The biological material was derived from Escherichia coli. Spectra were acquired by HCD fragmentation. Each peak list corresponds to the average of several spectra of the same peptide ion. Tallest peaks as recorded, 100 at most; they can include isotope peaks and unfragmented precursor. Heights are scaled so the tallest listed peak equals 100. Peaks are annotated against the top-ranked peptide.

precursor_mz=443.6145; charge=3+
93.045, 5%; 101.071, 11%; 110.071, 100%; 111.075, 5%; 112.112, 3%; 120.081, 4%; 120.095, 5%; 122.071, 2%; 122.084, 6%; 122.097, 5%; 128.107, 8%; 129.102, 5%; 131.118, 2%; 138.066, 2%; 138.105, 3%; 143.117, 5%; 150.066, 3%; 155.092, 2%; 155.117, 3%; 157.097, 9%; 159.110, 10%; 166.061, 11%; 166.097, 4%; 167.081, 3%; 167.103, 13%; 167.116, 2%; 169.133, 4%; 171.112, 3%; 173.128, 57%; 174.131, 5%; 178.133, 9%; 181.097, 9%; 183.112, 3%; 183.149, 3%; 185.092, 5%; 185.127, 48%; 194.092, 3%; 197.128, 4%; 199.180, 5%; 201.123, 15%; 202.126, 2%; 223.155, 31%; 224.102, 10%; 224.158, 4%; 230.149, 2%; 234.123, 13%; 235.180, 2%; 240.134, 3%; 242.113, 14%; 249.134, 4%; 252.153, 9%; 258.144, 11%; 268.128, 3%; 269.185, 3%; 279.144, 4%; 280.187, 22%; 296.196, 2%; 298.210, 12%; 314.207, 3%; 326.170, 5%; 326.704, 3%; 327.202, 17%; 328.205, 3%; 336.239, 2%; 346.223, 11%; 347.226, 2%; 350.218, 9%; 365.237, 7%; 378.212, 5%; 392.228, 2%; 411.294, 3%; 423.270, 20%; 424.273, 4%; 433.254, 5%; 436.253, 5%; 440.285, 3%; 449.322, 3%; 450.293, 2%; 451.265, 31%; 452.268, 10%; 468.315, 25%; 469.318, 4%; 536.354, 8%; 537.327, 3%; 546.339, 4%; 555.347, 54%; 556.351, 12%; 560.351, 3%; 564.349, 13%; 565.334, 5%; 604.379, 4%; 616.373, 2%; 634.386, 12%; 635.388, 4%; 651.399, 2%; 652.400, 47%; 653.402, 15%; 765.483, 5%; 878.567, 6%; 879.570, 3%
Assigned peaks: y1 +R(+10.01) (185.127), y2 +L (298.210), y3 +I (411.294), y4 +G (468.315), y5 +S (555.347), y6 +P (652.400), y6^2 (326.704), y7 +I (765.483), y8 +L (878.567), b2 +TV (201.123), b3 +L (314.207), b4 +H (451.265), b5 +L (564.349), y1-H2O (167.116), y6-H2O (634.386), b2-H2O (183.112), b3-H2O (296.196), b4-H2O (433.254), b5-H2O (546.339), a2 (173.128), a4 (423.270), a5 (536.354), int GI-CO (143.117), int PS-CO (157.097), int PS-H2O (167.081), int GI (171.112), int PS (185.092), int PSG-H2O (224.102), int SGI-H2O (240.134), int PSG (242.113), int SGI (258.144), int VLH (350.218), imm. H (110.071), imm. H M+1 (111.075), a2 M+1 (174.131), b2 M+1 (202.126), a4 M+1 (424.273), b4 M+1 (452.268), y4 M+1 (469.318), y5 M+1 (556.351), y6-H2O M+1 (635.388), y6 M+1 (653.402), y8 M+1 (879.570)
Rank 1: TVLHLIPSGILR(+10.01) [confident]
Modifications: a heavy SILAC label on R12
Elemental formula: C55[13C]6H107N13[15N]4O15
Theoretical neutral mass: 1327.8215 Da
Bond coverage: 10 of 11